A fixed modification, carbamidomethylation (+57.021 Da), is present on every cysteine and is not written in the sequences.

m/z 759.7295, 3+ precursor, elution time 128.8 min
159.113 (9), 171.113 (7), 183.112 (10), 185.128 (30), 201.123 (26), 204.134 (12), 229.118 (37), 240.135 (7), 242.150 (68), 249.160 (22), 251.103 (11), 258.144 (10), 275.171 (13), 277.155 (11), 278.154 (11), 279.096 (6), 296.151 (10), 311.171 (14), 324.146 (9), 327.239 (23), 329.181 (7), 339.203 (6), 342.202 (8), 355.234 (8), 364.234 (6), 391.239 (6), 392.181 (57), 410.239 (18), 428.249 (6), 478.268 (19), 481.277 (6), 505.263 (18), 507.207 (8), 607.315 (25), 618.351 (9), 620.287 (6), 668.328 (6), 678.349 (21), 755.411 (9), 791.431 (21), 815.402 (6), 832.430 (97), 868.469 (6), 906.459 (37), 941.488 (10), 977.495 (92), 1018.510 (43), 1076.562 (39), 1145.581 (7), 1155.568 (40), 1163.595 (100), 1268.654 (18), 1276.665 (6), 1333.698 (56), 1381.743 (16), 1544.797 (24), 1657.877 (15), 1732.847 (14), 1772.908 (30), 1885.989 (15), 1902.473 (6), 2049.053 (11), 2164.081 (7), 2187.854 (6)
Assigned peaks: y2 +GK 204.13 | y3 +A 275.17 | y6 +GFQ 607.32 | y8 +PQ 832.43 | y9 +W 1018.51 | y10 +H 1155.57 | y11 +I 1268.65 | y12 +L 1381.74 | y13 +Y 1544.80 | y14 +L 1657.88 | y15 +D 1772.91 | y16 +L 1885.99 | y17 +Y 2049.05 | y18 +D 2164.08 | b2 +LD 229.12 | b3 +Y 392.18 | b4 +L 505.26 | b5 +D 620.29 | y3-NH3 258.14 | y8-NH3 815.40 | a2 201.12 | YL-CO internal 249.16 | DY-CO internal 251.10 | YL internal 277.16 | DY internal 279.10 | HW-CO internal 296.15 | HW internal 324.15 | LDL internal 342.20 | LIH internal 364.23 | DYLD internal 507.21
Sequence: LDYLDLYLIHWPQGFQAGK - 99%
Modifications: none | Monoisotopic mass: 2276.1630 Da | Precursor mass error: +1.6 ppm | Observed mass: 2276.167 Da

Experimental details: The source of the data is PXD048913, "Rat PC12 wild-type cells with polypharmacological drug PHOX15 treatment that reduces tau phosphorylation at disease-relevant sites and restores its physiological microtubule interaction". Derived from Rattus norvegicus. The proteins had been digested by trypsin. The experiment used Q Exactive as its mass spectrometer.